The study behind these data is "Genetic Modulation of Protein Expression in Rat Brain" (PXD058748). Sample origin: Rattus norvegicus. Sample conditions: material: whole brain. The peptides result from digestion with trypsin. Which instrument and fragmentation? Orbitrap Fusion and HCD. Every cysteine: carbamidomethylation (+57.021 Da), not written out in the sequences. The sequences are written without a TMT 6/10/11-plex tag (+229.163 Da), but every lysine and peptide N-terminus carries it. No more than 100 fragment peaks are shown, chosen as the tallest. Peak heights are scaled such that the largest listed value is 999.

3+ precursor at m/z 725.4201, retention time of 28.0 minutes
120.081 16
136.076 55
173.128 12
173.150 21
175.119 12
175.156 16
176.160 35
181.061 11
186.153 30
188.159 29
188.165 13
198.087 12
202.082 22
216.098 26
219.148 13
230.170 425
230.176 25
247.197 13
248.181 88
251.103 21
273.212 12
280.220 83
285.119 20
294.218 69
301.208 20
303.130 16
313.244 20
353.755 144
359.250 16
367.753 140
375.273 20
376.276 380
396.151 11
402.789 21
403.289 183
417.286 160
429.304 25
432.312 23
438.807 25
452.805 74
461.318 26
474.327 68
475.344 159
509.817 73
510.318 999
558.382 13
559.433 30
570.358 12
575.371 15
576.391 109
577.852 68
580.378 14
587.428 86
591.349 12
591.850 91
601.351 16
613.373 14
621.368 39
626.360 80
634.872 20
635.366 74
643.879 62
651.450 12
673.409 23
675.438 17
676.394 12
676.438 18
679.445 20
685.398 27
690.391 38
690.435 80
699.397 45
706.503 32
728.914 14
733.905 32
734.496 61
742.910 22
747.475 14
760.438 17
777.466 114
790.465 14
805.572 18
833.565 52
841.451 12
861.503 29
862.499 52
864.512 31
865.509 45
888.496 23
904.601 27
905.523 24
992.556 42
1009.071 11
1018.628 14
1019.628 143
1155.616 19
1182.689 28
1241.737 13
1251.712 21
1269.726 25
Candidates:
1. KFVADYSQSNTVK - 0.99
Mods: only the fixed ones; Theoretical neutral mass: 2173.2352 Da; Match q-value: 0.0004; Protein match: Solute carrier family 25 member 44 (Slc25a44, A6J675); Species: Rattus norvegicus; Observed mass: 2173.238 Da
Fragment annotation: 510.318 = b5^2+, 230.170 = intact tag, 376.276 = y1, 417.286 = b3^2+, 475.344 = y2, 1019.628 = b5, 367.753 = b2^2+, 777.466 = y5, 576.391 = y3, 591.850 = b6^2+, 587.428 = b1, 626.360 = b7-H2O^2+, 690.435 = y4, 635.366 = b7^2+, 452.805 = b4^2+, 294.218 = b1^2+, 734.496 = b2, 136.076 = Y immonium, 833.565 = b3, 699.397 = b8^2+, 992.556 = y7, 690.391 = b8-H2O^2+, 706.503 = a2, 733.905 = b9-H2O^2+, 559.433 = a1, 1182.689 = b6, 904.601 = b4, 216.098 = int. SQ, 1269.726 = b7, 905.523 = y6, 673.409 = y4-NH3, 888.496 = y6-NH3, 742.910 = b9^2+, 202.082 = int. SN, 1251.712 = b7-H2O, 251.103 = int. YS, 285.119 = int. SQS-H2O, 1155.616 = y8, 805.572 = a3, 760.438 = y5-NH3, 303.130 = int. SQS, 359.250 = y1-NH3, 120.081 = F immonium, 1241.737 = a7, 558.382 = y3-H2O, 198.087 = int. SQ-H2O, 841.451 = b11-H2O^2+